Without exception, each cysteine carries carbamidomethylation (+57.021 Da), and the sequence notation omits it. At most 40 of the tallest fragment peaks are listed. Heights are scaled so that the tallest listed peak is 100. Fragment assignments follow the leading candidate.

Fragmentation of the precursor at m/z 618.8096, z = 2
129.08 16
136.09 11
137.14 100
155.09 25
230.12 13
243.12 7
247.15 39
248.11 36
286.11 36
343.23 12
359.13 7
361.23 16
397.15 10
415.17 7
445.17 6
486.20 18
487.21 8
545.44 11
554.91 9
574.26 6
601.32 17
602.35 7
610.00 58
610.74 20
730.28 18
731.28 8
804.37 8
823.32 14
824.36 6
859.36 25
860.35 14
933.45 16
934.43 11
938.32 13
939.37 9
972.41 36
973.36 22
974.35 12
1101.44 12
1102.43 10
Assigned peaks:
155.09	y1+
286.11	y2+
415.17	y3+
486.20	y4+
601.32	y5+
730.28	y6+
859.36	y7+
972.41	y8+
554.91	y9++
137.14	y1-H2O+
397.15	y3-H2O+
247.15	b2-H2O+
361.23	b3-NH3+
804.37	b7-H2O+
933.45	b8-H2O+
610.00	p-H2O++
610.74	p-NH3++
602.35	y5+ M+1
731.28	y6+ M+1
860.35	y7+ M+1
973.36	y8+ M+1
Best candidate: QK[+8.0142]LEEDAEMK[+8.0142]
Estimated confidence: 99%
Theoretical neutral mass: 1235.6039 Da | Precursor mass error: +0.6 ppm | Matched intensity: 70% | Taxon: Homo sapiens | Order taken from the database: none

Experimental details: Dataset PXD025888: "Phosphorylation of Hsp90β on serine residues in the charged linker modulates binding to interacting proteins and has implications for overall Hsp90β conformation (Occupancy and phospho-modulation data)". Origin (species): Homo sapiens. The spectra were recorded on Orbitrap Fusion. Expect fragment mass errors of up to 0.5 m/z.